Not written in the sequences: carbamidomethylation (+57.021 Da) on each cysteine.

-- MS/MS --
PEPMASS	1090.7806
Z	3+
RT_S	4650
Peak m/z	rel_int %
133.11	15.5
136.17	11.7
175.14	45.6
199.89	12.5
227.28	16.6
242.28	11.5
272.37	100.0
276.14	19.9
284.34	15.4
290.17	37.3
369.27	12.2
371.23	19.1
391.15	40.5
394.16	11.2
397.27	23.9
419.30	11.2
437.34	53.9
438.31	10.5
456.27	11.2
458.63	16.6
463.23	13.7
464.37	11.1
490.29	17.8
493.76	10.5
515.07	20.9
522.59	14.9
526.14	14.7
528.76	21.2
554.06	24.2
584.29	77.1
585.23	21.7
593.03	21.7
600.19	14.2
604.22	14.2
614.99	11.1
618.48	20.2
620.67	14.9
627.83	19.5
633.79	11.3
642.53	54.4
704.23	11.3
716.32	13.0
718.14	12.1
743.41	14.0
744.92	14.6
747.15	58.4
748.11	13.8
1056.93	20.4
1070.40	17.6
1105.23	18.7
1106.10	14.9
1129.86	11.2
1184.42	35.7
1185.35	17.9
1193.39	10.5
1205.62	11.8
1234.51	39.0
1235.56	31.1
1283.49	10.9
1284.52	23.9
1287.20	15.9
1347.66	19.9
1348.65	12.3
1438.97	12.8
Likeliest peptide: DCNTHDSLLQVCDDYSLEDNEYFFDR
How sure: 99%
Alternatives: none
Modified residues: only the fixed ones
Formula: C138H196N36O53S2
Error: +0.3 ppm
Cleavages seen: 13 of 25
From protein: Potassium voltage-gated channel subfamily B member 1 (Kcnb1, Q03717)
Protein positions: 62-87
Protein's organism: Mus musculus
Precursor neutral mass: 3269.320 Da
Peak annotations:
* 175.14 = y1 +R
* 290.17 = y2 +D
* 437.34 = y3 +F
* 584.29 = y4 +F
* 747.15 = y5 +Y
* 1105.23 = y8 +DNE
* 1234.51 = y9 +E
* 1347.66 = y10 +L
* 276.14 = b2 +DC
* 743.41 = b6
* 528.76 = b9 2+ +SLL
* 1184.42 = b10 +Q
* 593.03 = b10 2+
* 1283.49 = b11 +V
* 642.53 = b11 2+
* 419.30 = y3-H2O
* 600.19 = a5
* 136.17 = immonium Y
* 438.31 = y3 13C
* 585.23 = y4 13C
* 748.11 = y5 13C
* 1106.10 = y8 13C
* 1185.35 = b10 13C
* 1235.56 = y9 13C
* 1348.65 = y10 13C

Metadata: The sample was obtained from Mus musculus. Conditions of this sample: material: retina; genotype: RhoP23H/WT heterozygous; health: retinitis pigmentosa model (autosomal dominant). Protease: trypsin. Fragment spectra were generated by HCD and measured on Orbitrap Fusion Lumos. Fragment tolerance: 0.5 m/z.